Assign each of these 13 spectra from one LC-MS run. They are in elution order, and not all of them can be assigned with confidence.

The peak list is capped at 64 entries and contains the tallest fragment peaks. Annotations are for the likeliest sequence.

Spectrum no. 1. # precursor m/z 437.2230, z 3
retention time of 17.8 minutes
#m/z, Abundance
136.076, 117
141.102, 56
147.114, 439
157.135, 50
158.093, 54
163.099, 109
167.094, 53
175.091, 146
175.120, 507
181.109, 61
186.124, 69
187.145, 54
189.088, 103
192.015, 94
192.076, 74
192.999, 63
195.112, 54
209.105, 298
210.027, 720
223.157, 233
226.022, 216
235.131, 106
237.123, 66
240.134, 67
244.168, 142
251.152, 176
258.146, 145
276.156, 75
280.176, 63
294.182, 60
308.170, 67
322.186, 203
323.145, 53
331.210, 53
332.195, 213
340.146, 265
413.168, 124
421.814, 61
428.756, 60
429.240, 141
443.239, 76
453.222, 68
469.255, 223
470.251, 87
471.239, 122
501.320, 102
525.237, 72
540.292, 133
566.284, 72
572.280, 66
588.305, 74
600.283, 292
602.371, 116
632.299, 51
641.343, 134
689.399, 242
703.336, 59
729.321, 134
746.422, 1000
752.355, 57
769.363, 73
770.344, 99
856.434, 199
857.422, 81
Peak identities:
mz,ion
147.11,y1 +K
332.20,y3 +GQ
469.26,y4 +H
235.13,y4++
540.29,y5 +A
641.34,y6 +T
856.43,y8 +SQ
340.15,b3 +MAH
258.15,y2-NH3
175.09,a2
Likeliest peptide: MAHISQTAHGQK via the M+1 peak
Certainty: 99%
Other contenders: n/a
Backbone bonds with an ion: 7 of 11 | Neutral mass: 1308.647 Da (M+1 peak)

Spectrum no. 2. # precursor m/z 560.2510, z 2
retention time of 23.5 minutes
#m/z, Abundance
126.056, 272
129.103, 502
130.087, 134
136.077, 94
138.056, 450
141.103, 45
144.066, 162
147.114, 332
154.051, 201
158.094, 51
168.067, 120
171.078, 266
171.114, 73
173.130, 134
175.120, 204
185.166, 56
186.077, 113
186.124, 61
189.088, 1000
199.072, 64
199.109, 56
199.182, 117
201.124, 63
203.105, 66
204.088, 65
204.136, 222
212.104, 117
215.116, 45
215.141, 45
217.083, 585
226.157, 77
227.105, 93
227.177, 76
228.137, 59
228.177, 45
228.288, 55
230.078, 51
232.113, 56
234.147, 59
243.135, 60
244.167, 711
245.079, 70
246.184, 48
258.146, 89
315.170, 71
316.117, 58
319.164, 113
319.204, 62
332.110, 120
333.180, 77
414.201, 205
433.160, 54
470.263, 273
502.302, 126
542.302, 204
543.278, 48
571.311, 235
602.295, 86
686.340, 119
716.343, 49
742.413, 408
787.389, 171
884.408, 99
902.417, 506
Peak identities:
mz,ion
147.11,y1 +K
244.17,y2 +P
470.26,y4 +PE
571.31,y5 +T
686.34,y6 +D
787.39,y7 +T
902.42,y8 +D
217.08,b2 +SE
332.11,b3 +D
433.16,b4 +T
129.10,y1-H2O
130.09,y1-NH3
226.16,y2-H2O
884.41,y8-H2O
199.07,b2-H2O
189.09,a2
171.11,internal TP-CO
199.11,internal TP
227.11,internal PE
245.08,internal ED
Likeliest peptide: SEDTDTPEPK via the M+1 peak
Certainty: 99%
Other contenders: n/a
Backbone bonds with an ion: 7 of 9 | Neutral mass: 1118.487 Da (M+1 peak)

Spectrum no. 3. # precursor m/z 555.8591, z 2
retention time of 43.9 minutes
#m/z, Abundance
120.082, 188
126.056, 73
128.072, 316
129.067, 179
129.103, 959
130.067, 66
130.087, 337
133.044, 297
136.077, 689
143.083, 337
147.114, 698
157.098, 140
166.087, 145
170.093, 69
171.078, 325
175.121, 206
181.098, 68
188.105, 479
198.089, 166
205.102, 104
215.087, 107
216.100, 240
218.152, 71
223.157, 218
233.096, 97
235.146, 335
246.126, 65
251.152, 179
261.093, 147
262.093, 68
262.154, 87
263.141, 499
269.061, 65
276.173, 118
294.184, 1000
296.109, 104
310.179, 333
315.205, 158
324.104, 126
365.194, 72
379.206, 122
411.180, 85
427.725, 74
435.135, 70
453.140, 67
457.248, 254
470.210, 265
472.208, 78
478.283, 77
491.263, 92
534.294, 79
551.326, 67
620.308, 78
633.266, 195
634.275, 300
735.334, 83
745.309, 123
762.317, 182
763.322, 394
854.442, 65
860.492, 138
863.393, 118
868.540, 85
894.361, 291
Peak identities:
mz,ion
147.11,y1 +K
218.15,y2 +A
315.21,y3 +P
868.54,y9
129.10,y1-H2O
130.09,y1-NH3
Likeliest peptide: KIAQAIVAPAK via the M+1 peak
Certainty: 40%
Other contenders: n/a
Neutral mass: 1109.704 Da (M+1 peak)

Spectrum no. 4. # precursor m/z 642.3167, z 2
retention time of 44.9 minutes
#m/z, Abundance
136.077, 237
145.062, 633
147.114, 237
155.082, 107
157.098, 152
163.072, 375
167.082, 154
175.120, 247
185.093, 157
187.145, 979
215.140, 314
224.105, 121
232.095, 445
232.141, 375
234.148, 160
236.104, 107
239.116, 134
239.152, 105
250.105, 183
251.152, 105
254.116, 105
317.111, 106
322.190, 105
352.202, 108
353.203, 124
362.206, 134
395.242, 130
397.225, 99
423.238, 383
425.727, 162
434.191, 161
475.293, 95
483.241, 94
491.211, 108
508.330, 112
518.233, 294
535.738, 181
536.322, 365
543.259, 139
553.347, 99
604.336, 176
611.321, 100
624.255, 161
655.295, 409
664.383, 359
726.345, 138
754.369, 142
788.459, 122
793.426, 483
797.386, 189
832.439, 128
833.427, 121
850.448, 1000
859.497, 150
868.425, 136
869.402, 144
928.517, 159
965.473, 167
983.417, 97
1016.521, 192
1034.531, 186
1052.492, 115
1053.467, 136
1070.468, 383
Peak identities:
mz,ion
163.07,y2 +GS
250.11,y3 +S
434.19,y5 +PS
491.21,y6 +G
215.14,b2 +TL
423.24,b4 +AH
536.32,b5 +L
664.38,b6 +Q
793.43,b7 +E
850.45,b8 +G
425.73,b8++
1034.53,b10 +PS
145.06,y2-H2O
232.10,y3-H2O
832.44,b8-H2O
833.43,b8-NH3
1016.52,b10-H2O
187.15,a2
395.24,a4
508.33,a5
155.08,internal GP
157.10,internal PS-CO
167.08,internal PS-H2O
185.09,internal PS
251.15,internal HL
322.19,internal LAH
Likeliest peptide: TLAHLQEGPSSGS
Certainty: 99%
Other contenders: n/a
Backbone bonds with an ion: 8 of 12 | Neutral mass: 1282.619 Da

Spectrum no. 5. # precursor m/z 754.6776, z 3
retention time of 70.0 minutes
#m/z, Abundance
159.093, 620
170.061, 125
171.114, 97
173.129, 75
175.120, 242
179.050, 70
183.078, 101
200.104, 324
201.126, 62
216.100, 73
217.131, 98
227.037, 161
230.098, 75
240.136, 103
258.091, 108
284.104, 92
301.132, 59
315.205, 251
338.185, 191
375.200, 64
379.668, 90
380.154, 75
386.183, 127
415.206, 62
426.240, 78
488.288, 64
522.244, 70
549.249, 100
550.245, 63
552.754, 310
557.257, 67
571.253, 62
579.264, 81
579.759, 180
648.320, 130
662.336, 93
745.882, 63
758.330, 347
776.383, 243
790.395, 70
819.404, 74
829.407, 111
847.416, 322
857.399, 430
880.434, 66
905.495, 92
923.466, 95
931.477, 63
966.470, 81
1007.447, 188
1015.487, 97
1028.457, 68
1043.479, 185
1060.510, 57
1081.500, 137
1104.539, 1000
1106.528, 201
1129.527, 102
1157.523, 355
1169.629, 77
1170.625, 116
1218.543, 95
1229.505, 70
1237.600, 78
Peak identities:
mz,ion
175.12,y1 +R
375.20,y3 +AE
488.29,y4 +L
648.32,y5 +C(cam)
776.38,y6 +Q
847.42,y7 +A
1007.45,y8 +C(cam)
552.75,y9++ +P
1218.54,y10 +N
758.33,b6
379.67,b6++
857.40,b7 +V
1043.48,b8 +W
522.24,b8++
1157.52,b9 +N
579.26,b9++
829.41,y7-H2O
415.21,y7-H2O++
1015.49,a8
1129.53,a9
200.10,internal AQ
230.10,internal PC(cam)-CO
258.09,internal PC(cam)
301.13,internal WN
159.09,immonium W
Likeliest peptide: C(cam)TRPNEVWNPC(cam)AQC(cam)LAER via the M+1 peak
Certainty: 99%
Other contenders: n/a
Backbone bonds with an ion: 11 of 17 | Neutral mass: 2261.011 Da (M+1 peak)

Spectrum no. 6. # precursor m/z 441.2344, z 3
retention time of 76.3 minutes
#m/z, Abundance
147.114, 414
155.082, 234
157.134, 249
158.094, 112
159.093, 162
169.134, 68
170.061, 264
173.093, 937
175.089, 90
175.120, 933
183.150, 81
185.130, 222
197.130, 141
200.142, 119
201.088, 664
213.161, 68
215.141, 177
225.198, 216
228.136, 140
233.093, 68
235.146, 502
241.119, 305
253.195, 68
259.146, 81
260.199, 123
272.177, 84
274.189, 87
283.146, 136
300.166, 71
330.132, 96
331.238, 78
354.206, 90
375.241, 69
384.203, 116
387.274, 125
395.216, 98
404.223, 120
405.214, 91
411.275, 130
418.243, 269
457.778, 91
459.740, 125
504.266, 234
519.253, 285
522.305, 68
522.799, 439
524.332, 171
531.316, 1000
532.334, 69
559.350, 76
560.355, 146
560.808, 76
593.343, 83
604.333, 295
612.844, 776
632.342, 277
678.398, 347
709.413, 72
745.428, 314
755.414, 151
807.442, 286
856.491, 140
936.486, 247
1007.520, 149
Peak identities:
mz,ion
175.12,y1 +R
418.24,y3 +KD
678.40,y5 +FL
807.44,y6 +E
404.22,y6++
936.49,y7 +E
1007.52,y8 +A
504.27,y8++
560.81,y9++ +L
201.09,b2 +AE
158.09,y1-NH3
395.22,y6-H2O++
459.74,y7-H2O++
173.09,a2
330.13,internal AEE
Likeliest peptide: AELAEEFLKDR via the M+1 peak
Certainty: 99%
Other contenders: n/a
Backbone bonds with an ion: 7 of 10 | Neutral mass: 1320.681 Da (M+1 peak)

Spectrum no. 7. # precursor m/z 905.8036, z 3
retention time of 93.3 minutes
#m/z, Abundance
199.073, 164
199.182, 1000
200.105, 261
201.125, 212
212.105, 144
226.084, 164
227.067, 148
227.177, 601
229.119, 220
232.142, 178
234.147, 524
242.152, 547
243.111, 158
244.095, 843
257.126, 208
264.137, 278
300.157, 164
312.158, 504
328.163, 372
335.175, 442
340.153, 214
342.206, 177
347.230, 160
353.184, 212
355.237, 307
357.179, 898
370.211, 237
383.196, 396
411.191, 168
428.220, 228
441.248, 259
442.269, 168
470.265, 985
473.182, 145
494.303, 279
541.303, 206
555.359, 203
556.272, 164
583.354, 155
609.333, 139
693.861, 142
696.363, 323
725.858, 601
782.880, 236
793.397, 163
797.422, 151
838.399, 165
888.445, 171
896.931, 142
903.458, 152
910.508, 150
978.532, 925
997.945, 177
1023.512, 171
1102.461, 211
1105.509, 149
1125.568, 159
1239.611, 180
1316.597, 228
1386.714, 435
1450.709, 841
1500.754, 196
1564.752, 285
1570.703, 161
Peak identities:
mz,ion
234.15,y2 +SK
347.23,y3 +L
494.30,y4 +F
609.33,y5 +D
696.36,y6 +S
441.25,y7++ +K(cam)
978.53,y8 +P
1125.57,y9 +M(ox)
1239.61,y10 +N
1450.71,y12 +PN
725.86,y12++
1564.75,y13 +N
782.88,y13++
903.46,y15++ +LQ
227.18,b2 +IL
355.24,b3 +Q
470.27,b4 +D
583.35,b5 +I
910.51,b8 +AQQ
1386.71,y12-CH4SO
693.86,y12-CH4SO++
1500.75,y13-CH4SO
838.40,y14-NH3++
199.18,a2
442.27,a4
200.11,internal AQ
201.13,internal LS
212.11,internal NP
229.12,internal DI
242.15,internal LQ
243.11,internal QN
244.10,internal QD
257.13,internal QQ
300.16,internal DIA
328.16,internal AQQ
357.18,internal LQD
370.21,internal QQL
428.22,internal QDIA
473.18,internal PNNM(ox)
Likeliest peptide: ILQDIAQQLQNPNNM(ox)PK(cam)SDFLSK
Certainty: 85%
Other contenders: n/a
Backbone bonds with an ion: 16 of 22 | Neutral mass: 2714.389 Da

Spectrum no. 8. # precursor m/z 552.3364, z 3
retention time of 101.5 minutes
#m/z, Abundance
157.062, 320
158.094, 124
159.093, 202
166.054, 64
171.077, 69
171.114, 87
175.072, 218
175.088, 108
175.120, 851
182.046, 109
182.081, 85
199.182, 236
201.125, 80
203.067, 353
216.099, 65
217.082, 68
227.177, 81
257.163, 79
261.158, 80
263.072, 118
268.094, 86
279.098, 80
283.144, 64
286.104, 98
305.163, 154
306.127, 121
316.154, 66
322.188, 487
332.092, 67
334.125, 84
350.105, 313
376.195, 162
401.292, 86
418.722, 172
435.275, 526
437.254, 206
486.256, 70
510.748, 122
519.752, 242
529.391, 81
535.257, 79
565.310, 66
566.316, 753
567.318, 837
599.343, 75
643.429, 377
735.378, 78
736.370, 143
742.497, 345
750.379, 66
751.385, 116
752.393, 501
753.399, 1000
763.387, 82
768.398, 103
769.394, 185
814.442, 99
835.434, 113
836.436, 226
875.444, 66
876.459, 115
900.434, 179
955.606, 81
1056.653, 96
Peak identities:
mz,ion
175.12,y1 +R
401.29,y3 +LI
529.39,y4 +K
643.43,y5 +N
742.50,y6 +V
955.61,y8 +NV
1056.65,y9 +T
171.11,b1 +(ac)-K
486.26,b4 +SEV
599.34,b5 +I
814.44,b7 +TN
158.09,y1-NH3
Likeliest peptide: (ac)-KSEVITNVVNKLIR
Certainty: 60%
Other contenders: K(ac)SEVITNVVNKLIR (25%)
Localization is not certain.
Neutral mass: 1653.987 Da

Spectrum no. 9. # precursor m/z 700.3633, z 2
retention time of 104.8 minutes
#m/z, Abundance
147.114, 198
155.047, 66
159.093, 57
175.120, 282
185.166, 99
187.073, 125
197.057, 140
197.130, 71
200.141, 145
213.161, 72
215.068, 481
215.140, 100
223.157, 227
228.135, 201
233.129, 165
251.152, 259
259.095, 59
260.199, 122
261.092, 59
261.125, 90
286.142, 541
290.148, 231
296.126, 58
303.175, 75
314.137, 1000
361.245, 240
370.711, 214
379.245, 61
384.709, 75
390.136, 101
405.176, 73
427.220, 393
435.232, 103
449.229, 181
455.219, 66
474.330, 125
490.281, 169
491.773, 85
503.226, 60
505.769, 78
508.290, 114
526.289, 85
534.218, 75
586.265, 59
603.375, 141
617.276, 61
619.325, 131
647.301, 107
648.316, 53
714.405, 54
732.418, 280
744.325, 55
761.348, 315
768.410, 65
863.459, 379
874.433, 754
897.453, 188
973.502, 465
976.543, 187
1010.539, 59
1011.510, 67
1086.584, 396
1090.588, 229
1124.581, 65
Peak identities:
mz,ion
175.12,y1 +R
290.15,y2 +D
405.18,y3 +D
534.22,y4 +E
647.30,y5 +I
761.35,y6 +N
874.43,y7 +I
973.50,y8 +V
1086.58,y9 +L
215.07,b2 +(ac)-DG
314.14,b3 +V
427.22,b4 +L
526.29,b5 +V
744.33,y6-NH3
197.06,b2-H2O
296.13,b3-H2O
187.07,a2
286.14,a3
185.17,internal VL-CO
200.14,internal IN-CO
213.16,internal VL
228.14,internal IN
Likeliest peptide: (ac)-DGVLVINIEDDR
Certainty: 75%
Other contenders: n/a
Neutral mass: 1398.712 Da

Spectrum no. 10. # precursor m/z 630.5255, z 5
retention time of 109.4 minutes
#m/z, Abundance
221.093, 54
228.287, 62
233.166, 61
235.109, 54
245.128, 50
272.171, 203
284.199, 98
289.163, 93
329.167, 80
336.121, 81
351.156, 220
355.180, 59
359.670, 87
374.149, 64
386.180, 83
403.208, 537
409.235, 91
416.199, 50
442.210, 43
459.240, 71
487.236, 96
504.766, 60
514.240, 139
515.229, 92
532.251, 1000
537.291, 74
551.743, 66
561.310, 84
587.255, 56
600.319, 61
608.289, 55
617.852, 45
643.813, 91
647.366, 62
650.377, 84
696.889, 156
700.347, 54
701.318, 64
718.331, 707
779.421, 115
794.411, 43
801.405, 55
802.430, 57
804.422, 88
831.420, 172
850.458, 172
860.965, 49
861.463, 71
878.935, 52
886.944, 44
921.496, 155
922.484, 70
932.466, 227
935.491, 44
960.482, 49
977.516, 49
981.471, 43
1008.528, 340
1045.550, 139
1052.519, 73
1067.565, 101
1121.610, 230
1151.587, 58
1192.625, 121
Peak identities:
mz,ion
289.16,y2 +NR
403.21,y3 +N
532.25,y4 +E
718.33,y5 +W
359.67,y5++
831.42,y6 +L
932.47,y7 +T
1045.55,y8 +I
1192.63,y9 +F
643.81,b12++
700.35,b13++ +L
386.18,y3-NH3
514.24,y4-H2O
515.23,y4-NH3
351.16,y5-NH3++
221.09,internal YG
235.11,internal AY
336.12,internal YGD
459.24,internal SWK(cam)
Likeliest peptide: IAYGDGVDKHTELVSWK(cam)FITLWENNR
Certainty: 35%
Other contenders: n/a
Neutral mass: 3147.591 Da

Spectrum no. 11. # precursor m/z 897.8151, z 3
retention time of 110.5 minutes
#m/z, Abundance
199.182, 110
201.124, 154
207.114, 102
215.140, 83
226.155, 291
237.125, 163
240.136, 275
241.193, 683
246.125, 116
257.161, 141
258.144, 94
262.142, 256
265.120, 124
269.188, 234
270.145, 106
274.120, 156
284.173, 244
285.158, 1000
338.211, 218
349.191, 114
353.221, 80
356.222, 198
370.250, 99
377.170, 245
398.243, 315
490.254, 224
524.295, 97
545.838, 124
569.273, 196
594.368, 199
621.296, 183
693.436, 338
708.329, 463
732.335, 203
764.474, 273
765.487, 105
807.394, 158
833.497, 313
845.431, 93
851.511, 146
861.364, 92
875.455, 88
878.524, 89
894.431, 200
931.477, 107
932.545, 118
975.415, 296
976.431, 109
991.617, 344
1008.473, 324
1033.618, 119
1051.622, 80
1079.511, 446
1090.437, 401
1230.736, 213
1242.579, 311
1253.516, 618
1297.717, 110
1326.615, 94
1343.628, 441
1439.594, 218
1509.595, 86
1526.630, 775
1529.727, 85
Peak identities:
mz,ion
262.14,y2 +DK
377.17,y3 +D
490.25,y4 +L
621.30,y5 +M
708.33,y6 +S
807.39,y7 +V
894.43,y8 +S
1008.47,y9 +N
1079.51,y10 +A
1242.58,y11 +Y
1343.63,y12 +T
1529.73,y14 +SV
285.16,b3 +GNL
398.24,b4 +I
878.52,b9
545.84,b11++ +LV
1230.74,b13-H2O
257.16,a3
370.25,a4
594.37,internal PKPASL
Likeliest peptide: GNLIPKPASLVASVTYANSVSMLDDK via the M+1 peak
Certainty: 99%
Other contenders: n/a
Backbone bonds with an ion: 16 of 25 | Neutral mass: 2690.423 Da (M+1 peak)

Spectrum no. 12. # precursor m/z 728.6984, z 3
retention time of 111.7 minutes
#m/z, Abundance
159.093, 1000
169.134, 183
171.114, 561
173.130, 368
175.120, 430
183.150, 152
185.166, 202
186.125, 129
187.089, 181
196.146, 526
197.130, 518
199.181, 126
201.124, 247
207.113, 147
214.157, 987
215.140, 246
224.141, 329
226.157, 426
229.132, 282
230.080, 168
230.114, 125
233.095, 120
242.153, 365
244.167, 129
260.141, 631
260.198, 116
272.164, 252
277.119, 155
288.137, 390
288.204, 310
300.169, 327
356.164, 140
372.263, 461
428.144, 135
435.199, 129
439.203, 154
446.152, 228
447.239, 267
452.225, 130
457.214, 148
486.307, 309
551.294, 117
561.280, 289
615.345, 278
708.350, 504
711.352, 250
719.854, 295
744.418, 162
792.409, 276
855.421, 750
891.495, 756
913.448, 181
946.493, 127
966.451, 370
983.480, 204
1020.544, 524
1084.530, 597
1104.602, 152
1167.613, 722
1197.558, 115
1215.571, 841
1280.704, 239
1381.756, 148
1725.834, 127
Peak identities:
mz,ion
372.26,y3 +PKK
486.31,y4 +N
615.35,y5 +E
891.50,y7 +YL
1020.54,y8 +E
1167.61,y9 +F
1280.70,y10 +L
1381.76,y11 +T
1725.83,y14 +NDD
171.11,b2 +GI
272.16,b3 +T
244.17,a3
446.15,internal NDDT
159.09,immonium W
Likeliest peptide: GITWNDDTLFEYLENPKK via the M+1 peak
Certainty: 98%
Other contenders: n/a
Backbone bonds with an ion: 11 of 17 | Neutral mass: 2183.073 Da (M+1 peak)

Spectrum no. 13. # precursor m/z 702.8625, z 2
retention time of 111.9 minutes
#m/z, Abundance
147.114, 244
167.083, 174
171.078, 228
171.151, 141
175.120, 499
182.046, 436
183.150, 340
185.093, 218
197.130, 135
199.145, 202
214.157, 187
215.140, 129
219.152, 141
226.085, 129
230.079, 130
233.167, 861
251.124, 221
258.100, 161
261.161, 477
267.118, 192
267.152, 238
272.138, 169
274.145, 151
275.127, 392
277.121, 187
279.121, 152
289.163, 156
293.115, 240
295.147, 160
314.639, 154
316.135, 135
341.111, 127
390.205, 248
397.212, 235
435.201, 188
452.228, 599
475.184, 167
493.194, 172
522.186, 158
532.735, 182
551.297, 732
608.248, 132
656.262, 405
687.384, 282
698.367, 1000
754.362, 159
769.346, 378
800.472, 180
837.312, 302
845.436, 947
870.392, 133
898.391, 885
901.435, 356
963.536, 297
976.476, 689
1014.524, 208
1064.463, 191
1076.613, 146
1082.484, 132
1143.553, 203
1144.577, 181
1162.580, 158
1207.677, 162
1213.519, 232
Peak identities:
mz,ion
147.11,y1 +K
397.21,y3 +SY
754.36,y6 +DEI
901.44,y7 +F
1014.52,y8 +I
1143.55,y9 +E
261.16,b2 +IF
390.21,b3 +E
233.17,a2
Likeliest peptide: IFEIFDEISYK via the M+1 peak
Certainty: 85%
Other contenders: n/a
Backbone bonds with an ion: 6 of 10 | Neutral mass: 1403.710 Da (M+1 peak)

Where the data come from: Sample species: Bombyx mori. Recorded for this sample: material: whole animal; time: egg, freshly laid (white); stage: egg. Enzymatic digestion was performed using trypsin. The mass spectrometer used was Orbitrap Exploris 480, with HCD as the fragmentation method.